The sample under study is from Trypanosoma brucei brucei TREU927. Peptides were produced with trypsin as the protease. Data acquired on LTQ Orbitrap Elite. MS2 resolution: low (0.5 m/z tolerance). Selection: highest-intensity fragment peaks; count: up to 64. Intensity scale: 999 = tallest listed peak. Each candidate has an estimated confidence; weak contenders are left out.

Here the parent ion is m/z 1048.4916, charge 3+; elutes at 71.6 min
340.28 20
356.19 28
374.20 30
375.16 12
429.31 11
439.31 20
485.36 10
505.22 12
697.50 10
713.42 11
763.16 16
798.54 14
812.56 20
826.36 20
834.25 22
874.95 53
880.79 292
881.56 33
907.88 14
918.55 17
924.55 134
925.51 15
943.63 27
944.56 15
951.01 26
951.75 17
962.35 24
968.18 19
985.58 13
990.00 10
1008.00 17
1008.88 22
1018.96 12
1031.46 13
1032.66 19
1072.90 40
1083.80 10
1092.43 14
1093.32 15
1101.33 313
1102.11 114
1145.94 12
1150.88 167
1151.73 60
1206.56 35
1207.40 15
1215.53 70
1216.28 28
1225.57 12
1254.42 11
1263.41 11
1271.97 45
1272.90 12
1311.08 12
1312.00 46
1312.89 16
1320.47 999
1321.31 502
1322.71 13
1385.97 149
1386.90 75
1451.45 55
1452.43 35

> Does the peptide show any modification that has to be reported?
No, none.

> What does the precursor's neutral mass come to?
Result 3142.453 Da; calc: (m/z − 1.00728) × 3.

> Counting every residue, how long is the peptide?
Length: 28 residues.

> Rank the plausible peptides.
  ELMMPLEVGENSFAANGQATHGNLFYFR (prob. 99%)

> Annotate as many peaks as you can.
356.19 b3-H2O+
374.20 b3+
826.36 b7-H2O+
834.25 y15++
880.79 y24+++
924.55 y25+++
943.63 b8+
944.56 b8+ isotope
1072.90 y19++
1101.33 y20++
1150.88 y21++
1271.97 y23++
1320.47 y24++
1385.97 y25++
1451.45 y26++

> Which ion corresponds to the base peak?
What appears at m/z 1320.47 is y24++, namely the last 24 residues (PLEVGENSFAANGQATHGNLFYFR), charge 2+.

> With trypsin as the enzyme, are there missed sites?
Zero missed sites.